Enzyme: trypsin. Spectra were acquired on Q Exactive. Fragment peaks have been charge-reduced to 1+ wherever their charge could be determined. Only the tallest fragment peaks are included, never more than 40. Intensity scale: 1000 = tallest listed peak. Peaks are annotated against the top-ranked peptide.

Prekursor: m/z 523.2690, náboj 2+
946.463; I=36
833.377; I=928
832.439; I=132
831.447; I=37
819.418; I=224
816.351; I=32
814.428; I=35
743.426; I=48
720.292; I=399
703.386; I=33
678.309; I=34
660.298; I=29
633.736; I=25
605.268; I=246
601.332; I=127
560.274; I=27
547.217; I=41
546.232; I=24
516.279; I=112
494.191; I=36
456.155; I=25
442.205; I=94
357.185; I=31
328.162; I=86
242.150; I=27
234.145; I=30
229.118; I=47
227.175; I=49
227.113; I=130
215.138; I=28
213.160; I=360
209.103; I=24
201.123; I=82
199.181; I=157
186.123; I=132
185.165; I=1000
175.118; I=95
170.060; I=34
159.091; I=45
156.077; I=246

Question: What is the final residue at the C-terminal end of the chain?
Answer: The residue is histidine (H).

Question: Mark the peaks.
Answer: y1 +H 156.077; y2 +A 227.113; y3 +T 328.162; y4 +N 442.205; y5 +Y 605.268; y6 +D 720.292; y7 +L 833.377; y8 +I 946.463; b2 +VI 213.160; b7 819.418; y2-H2O 209.103; y7-NH3 816.351; a2 185.165; IL-CO internal 199.181; LD-CO internal 201.123; IL internal 227.175; LD internal 229.118; DYNT internal 494.191

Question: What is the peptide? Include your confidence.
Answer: VILDYNTAH
How sure: 0.99